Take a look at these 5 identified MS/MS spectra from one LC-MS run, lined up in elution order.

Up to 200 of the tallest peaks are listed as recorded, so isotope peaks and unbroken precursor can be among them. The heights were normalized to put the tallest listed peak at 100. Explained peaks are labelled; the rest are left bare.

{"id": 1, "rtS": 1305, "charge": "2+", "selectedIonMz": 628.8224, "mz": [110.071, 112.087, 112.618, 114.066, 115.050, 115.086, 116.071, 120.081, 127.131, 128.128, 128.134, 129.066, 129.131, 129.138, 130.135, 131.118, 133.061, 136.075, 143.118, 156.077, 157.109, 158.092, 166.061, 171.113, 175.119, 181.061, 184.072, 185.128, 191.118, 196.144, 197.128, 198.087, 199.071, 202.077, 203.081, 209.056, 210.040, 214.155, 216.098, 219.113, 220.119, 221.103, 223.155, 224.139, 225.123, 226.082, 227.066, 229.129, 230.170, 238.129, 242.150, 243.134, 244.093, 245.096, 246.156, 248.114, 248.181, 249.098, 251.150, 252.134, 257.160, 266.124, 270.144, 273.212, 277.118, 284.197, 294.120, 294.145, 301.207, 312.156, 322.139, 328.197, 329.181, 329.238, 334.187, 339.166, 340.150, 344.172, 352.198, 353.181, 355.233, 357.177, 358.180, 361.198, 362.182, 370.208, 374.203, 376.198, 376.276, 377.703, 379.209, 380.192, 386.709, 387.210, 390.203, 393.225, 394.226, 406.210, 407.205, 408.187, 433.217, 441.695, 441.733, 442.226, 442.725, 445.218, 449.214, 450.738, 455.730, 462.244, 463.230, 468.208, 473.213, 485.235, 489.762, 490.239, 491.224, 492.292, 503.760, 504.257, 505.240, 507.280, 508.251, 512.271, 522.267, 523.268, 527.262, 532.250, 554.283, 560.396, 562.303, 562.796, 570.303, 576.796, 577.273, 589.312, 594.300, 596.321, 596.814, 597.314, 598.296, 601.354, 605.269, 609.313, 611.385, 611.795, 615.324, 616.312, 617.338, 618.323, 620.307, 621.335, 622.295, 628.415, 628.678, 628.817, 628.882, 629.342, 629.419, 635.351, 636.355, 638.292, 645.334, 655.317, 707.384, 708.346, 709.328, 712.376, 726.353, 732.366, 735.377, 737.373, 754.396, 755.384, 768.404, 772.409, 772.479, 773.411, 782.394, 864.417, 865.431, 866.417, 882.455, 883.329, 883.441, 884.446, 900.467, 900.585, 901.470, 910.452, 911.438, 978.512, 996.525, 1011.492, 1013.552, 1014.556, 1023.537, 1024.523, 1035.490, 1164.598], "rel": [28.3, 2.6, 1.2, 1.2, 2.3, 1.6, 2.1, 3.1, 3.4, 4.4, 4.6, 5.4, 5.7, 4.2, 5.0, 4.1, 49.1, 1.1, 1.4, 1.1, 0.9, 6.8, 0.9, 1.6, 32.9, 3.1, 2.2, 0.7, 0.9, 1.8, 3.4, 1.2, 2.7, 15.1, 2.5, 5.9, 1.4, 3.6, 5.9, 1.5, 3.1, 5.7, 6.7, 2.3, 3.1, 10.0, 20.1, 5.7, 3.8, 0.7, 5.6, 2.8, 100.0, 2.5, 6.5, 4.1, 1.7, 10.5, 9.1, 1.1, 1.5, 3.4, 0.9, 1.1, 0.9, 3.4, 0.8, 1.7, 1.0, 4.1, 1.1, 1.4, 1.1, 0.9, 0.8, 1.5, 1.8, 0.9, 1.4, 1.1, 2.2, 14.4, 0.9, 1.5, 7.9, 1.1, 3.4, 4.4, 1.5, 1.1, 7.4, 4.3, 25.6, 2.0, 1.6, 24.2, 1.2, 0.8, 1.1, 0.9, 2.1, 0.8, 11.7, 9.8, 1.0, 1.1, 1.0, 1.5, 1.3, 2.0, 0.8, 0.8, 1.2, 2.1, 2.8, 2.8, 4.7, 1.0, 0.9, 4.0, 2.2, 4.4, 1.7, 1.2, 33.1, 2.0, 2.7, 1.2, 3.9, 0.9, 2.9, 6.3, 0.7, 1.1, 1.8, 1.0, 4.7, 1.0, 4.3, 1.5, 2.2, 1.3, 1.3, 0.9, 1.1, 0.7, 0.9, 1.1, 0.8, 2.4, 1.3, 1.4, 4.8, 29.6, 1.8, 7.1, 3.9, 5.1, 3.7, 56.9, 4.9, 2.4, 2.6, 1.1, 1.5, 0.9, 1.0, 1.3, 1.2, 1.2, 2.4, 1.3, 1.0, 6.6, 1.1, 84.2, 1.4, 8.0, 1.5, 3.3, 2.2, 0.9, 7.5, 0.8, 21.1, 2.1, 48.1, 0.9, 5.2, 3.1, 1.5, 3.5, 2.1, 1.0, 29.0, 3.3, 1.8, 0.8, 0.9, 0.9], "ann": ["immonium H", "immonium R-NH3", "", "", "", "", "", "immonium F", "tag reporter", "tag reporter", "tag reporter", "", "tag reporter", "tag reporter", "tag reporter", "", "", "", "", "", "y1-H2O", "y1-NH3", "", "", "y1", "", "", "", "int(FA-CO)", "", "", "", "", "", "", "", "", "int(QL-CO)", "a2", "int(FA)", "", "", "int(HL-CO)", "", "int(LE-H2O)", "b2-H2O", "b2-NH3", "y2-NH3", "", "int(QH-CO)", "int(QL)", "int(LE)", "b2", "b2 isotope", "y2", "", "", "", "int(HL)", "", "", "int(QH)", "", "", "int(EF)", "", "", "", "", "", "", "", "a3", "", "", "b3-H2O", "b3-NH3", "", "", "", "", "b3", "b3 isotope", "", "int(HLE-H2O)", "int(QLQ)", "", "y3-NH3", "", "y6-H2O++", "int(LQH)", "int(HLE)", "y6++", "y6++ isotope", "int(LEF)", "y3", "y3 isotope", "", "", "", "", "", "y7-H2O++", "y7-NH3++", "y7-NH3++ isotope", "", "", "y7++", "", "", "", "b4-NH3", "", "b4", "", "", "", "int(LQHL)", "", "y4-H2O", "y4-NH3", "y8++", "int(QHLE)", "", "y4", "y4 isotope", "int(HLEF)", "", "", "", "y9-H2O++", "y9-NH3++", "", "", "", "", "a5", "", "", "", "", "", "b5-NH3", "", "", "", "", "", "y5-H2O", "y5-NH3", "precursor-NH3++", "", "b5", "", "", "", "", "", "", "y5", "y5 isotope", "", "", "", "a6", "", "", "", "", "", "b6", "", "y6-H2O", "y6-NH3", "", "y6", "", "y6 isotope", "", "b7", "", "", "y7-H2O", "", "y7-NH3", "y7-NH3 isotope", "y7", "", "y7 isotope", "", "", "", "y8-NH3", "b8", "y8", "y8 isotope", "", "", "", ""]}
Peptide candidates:
* DQLQHLEFAR - 99%
Monoisotopic mass: 1255.6309 Da
Share of listed intensity explained: 71%
Backbone bonds with an ion: 8 of 9
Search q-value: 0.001
Stretches of unproven order: D1-Q2

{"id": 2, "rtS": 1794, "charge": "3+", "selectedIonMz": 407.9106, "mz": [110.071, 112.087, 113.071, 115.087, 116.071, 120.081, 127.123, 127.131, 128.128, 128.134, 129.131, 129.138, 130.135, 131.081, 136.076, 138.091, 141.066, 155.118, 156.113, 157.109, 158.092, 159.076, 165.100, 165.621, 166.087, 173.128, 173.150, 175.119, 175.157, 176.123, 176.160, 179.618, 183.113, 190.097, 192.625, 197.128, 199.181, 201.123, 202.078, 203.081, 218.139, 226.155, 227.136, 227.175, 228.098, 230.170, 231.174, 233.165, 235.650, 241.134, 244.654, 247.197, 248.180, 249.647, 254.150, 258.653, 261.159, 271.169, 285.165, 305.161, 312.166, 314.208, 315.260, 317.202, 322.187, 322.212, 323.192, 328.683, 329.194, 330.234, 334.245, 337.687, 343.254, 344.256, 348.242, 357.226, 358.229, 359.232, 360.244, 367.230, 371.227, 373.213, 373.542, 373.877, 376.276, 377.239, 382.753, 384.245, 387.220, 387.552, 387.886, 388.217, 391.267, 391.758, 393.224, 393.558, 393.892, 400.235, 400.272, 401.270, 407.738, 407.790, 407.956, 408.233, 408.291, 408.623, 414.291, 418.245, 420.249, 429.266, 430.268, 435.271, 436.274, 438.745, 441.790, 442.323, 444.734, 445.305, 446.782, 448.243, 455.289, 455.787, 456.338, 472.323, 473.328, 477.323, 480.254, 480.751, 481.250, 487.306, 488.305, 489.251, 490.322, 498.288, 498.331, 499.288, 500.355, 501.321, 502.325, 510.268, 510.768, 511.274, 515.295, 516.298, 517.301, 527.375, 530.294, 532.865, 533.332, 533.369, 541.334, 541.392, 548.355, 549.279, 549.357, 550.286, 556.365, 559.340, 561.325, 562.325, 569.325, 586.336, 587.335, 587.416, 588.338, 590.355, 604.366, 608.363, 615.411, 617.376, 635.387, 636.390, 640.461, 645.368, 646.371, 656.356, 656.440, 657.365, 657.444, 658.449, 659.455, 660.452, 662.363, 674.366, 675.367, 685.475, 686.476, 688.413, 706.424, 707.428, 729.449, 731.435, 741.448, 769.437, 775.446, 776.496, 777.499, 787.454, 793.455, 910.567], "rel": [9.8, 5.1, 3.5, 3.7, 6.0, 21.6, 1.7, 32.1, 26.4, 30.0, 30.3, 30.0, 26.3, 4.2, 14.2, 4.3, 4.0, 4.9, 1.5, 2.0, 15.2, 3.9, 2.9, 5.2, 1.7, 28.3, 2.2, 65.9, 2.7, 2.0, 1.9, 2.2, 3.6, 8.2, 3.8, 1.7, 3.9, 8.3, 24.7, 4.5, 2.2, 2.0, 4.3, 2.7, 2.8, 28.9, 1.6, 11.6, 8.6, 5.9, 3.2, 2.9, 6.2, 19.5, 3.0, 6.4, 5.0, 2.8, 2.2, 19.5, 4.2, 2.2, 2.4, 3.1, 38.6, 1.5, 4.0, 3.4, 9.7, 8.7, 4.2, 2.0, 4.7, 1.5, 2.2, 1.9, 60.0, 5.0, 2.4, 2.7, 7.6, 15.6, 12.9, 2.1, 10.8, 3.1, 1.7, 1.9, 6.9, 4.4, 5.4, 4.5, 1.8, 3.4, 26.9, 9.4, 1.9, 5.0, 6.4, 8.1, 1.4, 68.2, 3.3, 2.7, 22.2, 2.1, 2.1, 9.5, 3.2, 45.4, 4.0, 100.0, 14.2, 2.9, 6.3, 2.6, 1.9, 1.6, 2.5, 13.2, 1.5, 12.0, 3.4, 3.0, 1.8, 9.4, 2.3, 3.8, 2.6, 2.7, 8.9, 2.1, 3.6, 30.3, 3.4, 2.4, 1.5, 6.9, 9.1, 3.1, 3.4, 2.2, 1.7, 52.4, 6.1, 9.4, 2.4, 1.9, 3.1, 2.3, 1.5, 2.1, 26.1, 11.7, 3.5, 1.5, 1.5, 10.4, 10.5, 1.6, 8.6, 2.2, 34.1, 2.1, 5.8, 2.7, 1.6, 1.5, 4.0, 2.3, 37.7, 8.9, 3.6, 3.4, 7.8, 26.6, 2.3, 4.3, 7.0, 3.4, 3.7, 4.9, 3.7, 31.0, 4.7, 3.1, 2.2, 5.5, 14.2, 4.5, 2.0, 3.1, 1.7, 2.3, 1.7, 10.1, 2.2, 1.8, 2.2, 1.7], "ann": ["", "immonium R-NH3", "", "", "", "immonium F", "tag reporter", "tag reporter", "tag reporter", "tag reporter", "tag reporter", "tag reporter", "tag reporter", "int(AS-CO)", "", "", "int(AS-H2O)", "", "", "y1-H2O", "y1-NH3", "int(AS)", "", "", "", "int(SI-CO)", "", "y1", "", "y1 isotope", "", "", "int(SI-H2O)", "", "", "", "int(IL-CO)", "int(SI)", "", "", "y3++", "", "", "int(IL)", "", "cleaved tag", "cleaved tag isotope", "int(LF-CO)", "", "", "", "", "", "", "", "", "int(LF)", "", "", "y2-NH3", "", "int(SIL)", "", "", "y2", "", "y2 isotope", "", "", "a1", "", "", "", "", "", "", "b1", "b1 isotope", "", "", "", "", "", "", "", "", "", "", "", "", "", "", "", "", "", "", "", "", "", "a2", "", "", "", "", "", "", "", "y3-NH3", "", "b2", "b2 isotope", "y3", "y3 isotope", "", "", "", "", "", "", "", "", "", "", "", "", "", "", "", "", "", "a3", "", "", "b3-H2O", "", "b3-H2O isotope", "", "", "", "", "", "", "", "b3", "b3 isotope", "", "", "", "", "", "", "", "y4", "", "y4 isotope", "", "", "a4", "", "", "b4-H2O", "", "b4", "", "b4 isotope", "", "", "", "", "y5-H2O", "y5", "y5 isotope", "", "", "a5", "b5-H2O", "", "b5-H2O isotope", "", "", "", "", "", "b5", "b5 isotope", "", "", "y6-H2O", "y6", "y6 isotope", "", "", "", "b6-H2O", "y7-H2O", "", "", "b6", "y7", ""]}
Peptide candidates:
* (tmt)-QASASILFR - 99%
Monoisotopic mass: 1220.7080 Da
Share of listed intensity explained: 60%
Backbone bonds with an ion: 8 of 8
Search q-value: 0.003
Stretches of unproven order: none

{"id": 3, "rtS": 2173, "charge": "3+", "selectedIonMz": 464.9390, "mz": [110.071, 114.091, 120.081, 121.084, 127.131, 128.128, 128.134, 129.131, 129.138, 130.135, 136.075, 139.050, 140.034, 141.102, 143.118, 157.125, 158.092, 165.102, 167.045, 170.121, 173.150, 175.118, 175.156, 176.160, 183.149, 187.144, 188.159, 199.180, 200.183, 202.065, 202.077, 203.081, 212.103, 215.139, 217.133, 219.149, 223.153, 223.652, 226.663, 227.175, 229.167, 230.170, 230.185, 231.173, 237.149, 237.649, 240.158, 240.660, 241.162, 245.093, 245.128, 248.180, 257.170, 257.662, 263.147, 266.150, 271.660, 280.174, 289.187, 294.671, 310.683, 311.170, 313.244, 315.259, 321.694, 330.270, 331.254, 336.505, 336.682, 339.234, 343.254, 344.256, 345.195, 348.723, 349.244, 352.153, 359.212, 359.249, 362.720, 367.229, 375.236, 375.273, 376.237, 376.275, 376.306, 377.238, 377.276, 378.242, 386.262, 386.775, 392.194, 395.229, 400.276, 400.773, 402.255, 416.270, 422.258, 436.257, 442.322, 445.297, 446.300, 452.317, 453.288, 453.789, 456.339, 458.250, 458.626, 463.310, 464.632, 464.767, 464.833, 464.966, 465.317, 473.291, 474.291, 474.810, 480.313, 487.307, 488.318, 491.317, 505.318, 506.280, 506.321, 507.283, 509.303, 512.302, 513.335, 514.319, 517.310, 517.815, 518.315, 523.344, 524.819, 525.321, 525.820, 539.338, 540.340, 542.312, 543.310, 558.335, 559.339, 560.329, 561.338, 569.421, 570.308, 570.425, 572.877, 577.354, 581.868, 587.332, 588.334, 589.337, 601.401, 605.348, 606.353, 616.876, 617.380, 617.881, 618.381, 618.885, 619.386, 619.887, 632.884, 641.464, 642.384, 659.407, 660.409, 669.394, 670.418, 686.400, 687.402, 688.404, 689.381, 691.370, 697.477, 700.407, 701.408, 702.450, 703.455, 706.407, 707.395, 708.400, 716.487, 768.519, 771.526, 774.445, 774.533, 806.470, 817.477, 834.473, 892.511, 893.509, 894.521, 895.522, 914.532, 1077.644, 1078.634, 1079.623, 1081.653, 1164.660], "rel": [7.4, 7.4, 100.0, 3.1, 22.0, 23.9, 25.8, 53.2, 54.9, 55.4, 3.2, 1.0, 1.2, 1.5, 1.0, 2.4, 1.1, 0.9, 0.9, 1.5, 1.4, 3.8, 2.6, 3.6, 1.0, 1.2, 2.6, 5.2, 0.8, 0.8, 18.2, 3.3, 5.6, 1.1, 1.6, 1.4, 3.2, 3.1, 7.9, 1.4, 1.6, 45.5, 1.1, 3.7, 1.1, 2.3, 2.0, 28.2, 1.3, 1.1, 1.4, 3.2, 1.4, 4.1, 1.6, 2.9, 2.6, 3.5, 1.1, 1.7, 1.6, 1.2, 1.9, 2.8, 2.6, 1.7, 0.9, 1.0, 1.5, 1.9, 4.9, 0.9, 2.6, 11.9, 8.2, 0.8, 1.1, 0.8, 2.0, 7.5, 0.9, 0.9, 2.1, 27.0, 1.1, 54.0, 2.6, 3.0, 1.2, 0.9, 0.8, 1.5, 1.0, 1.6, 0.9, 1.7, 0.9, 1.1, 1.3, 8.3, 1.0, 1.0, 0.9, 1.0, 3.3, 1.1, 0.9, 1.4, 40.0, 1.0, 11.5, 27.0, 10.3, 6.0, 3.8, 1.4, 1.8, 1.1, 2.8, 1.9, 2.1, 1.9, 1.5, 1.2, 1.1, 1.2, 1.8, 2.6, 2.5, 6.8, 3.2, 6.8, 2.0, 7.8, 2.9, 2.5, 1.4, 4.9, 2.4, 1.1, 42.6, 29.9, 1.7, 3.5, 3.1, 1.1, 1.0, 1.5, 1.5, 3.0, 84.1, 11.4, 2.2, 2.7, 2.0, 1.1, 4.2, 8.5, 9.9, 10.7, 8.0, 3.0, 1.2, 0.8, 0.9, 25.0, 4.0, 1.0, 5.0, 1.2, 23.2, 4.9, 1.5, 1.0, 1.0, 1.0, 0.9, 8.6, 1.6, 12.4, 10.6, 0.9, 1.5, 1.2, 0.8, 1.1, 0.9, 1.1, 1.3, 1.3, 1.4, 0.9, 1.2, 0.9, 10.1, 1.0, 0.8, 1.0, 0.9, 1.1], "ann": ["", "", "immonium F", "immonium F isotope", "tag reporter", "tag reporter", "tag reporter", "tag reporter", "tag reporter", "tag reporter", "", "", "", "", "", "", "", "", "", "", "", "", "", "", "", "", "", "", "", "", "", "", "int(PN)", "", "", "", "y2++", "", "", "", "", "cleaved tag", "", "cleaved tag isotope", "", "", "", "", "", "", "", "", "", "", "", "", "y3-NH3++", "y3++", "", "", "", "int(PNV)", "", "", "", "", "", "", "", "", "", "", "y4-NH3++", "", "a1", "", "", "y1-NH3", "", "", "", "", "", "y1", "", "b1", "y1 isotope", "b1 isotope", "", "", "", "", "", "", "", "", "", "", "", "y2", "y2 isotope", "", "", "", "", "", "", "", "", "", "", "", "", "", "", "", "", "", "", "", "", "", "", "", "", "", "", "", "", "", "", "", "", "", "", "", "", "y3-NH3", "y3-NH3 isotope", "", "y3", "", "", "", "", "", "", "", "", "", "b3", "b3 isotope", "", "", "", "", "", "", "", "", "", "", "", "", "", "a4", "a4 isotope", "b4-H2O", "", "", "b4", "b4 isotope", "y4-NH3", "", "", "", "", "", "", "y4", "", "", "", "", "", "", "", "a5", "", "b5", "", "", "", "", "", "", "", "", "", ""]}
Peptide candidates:
* (tmt)-FPNVFNS(-h2o)K(tmt) - 90%
Monoisotopic mass: 1391.7967 Da
Share of listed intensity explained: 58%
Backbone bonds with an ion: 6 of 7
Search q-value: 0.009
Stretches of unproven order: P2-N3

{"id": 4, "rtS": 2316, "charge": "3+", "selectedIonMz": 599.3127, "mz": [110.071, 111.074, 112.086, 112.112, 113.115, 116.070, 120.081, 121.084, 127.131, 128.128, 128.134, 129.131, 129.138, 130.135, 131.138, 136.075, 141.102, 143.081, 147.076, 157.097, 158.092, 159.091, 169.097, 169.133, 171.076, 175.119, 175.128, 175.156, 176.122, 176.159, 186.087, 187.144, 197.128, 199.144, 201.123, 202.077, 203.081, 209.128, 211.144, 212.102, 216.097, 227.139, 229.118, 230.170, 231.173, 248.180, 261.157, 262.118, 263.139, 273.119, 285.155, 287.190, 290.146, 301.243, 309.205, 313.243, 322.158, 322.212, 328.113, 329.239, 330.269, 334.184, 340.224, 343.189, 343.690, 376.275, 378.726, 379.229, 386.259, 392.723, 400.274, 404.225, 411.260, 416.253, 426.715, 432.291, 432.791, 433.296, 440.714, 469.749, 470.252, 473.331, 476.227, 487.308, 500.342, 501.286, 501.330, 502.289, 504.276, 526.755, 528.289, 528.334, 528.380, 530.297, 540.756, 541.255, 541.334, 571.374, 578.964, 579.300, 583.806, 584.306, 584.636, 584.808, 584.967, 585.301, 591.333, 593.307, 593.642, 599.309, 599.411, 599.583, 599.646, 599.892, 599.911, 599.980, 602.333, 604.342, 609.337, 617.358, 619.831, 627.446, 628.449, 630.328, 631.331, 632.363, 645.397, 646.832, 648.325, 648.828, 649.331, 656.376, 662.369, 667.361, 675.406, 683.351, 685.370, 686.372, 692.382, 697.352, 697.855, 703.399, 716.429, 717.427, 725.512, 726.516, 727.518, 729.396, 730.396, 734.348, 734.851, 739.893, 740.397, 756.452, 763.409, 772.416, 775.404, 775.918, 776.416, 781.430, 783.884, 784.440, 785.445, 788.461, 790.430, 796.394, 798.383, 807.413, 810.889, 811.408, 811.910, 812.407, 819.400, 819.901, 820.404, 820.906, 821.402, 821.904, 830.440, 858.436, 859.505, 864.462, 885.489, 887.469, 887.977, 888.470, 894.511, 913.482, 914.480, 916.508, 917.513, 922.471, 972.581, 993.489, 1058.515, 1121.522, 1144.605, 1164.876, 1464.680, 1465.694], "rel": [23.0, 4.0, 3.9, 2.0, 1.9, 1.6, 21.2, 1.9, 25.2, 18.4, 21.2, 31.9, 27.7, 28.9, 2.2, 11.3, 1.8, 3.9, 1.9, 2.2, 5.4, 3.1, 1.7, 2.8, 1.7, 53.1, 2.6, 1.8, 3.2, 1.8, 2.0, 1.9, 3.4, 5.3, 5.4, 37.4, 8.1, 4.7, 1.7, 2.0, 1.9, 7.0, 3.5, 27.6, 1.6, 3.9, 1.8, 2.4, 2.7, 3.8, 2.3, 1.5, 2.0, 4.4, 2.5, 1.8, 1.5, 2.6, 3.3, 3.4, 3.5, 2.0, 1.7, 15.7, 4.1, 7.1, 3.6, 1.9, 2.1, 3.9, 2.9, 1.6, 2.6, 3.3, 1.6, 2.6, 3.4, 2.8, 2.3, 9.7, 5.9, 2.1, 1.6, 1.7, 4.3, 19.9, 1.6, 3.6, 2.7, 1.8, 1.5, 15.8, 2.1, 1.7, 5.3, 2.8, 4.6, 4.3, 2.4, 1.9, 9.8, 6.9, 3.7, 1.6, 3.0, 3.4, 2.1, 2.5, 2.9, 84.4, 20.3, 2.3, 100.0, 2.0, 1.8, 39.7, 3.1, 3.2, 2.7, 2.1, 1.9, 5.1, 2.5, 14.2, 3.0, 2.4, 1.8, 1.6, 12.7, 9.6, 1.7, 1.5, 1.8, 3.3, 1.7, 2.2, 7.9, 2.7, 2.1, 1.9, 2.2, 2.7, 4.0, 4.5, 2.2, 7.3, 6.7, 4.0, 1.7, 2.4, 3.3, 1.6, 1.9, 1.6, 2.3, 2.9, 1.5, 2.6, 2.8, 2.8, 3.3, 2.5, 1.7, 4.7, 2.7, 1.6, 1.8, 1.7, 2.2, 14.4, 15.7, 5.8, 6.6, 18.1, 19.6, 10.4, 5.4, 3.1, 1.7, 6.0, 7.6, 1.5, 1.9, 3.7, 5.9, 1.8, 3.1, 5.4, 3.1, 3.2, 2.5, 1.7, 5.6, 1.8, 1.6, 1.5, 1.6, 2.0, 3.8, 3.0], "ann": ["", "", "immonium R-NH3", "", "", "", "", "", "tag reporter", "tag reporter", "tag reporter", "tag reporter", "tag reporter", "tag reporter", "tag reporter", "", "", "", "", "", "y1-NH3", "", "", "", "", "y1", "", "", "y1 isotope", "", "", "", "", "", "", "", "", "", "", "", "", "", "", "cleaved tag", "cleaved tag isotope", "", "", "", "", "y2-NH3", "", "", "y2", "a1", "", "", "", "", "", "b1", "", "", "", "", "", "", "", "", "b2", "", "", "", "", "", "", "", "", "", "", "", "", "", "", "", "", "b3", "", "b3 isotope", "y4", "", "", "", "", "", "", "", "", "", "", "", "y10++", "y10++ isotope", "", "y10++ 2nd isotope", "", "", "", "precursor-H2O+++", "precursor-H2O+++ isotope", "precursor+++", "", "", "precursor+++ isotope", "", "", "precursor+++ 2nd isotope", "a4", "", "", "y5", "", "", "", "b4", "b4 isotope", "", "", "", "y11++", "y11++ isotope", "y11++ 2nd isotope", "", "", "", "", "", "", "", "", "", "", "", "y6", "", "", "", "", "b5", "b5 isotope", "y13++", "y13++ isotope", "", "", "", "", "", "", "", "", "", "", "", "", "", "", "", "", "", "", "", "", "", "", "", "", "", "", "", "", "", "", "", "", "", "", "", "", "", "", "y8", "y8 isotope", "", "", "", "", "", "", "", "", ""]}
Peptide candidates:
* (tmt)-VGDEVEAEVLTLDR with a sodium ion in place of a proton (+21.982 Da) (unlocalised) - 90%

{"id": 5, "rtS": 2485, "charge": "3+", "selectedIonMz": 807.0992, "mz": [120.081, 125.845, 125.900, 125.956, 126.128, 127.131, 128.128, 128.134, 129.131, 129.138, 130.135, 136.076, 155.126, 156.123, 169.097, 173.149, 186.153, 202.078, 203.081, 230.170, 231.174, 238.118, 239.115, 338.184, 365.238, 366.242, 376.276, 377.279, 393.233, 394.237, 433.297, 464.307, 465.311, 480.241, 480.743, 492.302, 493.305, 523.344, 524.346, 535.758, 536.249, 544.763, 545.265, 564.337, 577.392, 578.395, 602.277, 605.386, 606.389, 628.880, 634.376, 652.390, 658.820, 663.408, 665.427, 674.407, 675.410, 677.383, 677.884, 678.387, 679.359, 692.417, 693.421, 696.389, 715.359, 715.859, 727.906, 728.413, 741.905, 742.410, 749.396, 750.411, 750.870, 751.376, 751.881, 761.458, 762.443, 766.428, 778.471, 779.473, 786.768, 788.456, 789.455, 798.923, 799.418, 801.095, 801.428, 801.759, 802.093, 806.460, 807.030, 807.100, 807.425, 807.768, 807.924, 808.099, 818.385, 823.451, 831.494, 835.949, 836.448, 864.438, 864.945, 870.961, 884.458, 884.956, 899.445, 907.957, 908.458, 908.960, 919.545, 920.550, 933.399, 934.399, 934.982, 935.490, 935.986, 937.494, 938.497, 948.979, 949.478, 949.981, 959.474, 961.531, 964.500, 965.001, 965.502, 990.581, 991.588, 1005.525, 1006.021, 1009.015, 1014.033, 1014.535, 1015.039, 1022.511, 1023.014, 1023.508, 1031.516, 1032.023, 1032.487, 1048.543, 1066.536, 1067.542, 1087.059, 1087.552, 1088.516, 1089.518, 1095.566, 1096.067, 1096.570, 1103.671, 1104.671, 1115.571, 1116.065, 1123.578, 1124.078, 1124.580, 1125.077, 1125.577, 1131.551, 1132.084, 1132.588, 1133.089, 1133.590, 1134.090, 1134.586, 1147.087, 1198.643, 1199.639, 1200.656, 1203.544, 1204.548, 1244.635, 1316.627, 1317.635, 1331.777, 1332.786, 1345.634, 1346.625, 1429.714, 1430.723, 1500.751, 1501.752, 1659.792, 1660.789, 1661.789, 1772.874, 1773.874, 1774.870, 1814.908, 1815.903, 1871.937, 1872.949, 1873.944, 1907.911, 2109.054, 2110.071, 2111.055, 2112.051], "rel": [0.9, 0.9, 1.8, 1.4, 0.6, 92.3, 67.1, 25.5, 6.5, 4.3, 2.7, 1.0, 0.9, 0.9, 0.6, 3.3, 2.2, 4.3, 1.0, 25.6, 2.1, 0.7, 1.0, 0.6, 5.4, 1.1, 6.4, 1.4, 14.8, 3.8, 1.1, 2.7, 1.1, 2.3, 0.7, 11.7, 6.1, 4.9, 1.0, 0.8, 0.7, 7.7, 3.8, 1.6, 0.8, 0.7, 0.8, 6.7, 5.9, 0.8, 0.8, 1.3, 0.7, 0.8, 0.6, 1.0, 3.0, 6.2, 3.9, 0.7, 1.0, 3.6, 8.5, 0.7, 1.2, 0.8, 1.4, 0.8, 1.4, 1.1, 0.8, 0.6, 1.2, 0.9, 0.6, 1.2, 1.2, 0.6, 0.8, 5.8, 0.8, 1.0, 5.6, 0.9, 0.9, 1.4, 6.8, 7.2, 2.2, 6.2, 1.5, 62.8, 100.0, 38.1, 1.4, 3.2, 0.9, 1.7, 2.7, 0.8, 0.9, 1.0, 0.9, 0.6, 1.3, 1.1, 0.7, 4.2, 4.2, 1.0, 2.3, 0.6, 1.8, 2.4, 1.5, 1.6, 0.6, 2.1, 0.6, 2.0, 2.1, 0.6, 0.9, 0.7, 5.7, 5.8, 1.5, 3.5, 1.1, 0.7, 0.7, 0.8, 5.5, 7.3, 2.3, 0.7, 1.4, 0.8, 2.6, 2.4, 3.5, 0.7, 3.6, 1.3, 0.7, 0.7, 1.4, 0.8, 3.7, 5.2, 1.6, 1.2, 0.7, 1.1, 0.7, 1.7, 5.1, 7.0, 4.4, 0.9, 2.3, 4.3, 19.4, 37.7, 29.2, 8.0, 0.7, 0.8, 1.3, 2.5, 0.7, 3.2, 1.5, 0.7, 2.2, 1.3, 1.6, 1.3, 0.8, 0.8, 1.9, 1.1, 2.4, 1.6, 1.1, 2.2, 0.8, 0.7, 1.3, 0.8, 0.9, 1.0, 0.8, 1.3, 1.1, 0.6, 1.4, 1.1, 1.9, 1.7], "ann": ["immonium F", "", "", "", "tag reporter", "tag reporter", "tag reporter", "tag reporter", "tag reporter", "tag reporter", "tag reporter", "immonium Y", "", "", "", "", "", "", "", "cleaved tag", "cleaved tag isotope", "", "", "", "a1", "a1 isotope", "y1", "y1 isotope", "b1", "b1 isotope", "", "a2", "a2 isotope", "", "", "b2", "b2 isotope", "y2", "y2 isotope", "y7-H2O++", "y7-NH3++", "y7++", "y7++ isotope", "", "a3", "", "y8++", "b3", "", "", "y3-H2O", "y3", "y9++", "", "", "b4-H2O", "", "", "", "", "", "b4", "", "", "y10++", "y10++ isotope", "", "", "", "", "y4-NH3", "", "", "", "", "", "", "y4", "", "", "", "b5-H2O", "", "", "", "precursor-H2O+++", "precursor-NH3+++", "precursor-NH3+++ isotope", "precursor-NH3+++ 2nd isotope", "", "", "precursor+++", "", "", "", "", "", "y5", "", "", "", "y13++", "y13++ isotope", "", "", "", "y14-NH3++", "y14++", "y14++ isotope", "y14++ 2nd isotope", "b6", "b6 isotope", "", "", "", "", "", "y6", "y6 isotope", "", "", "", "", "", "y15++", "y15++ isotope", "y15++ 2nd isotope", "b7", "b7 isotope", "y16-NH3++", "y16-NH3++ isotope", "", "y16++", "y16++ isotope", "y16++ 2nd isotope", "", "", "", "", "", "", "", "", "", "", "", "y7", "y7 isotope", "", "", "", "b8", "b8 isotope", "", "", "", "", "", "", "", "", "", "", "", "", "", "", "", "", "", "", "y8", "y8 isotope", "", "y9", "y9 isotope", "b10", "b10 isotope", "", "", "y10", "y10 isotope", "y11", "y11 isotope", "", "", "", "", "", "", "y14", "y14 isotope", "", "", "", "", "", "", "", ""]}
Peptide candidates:
* (tmt)-YVISNIALIDENGNEFK(tmt), carrying a sodium ion in place of a proton (+21.982 Da) at an undetermined site - 90%

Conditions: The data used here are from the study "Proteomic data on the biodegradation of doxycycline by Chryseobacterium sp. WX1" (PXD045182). Organism of origin: Chryseobacterium sp. P567. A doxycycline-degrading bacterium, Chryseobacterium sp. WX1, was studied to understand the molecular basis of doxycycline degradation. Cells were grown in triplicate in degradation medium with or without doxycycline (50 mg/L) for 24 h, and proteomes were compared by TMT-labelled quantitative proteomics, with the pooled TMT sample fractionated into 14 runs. Recorded for this sample: strain: WX1; material: cells; time: 24 h; medium: doxycycline degradation medium. Digested with trypsin. Acquired on Orbitrap Exploris 480 with HCD.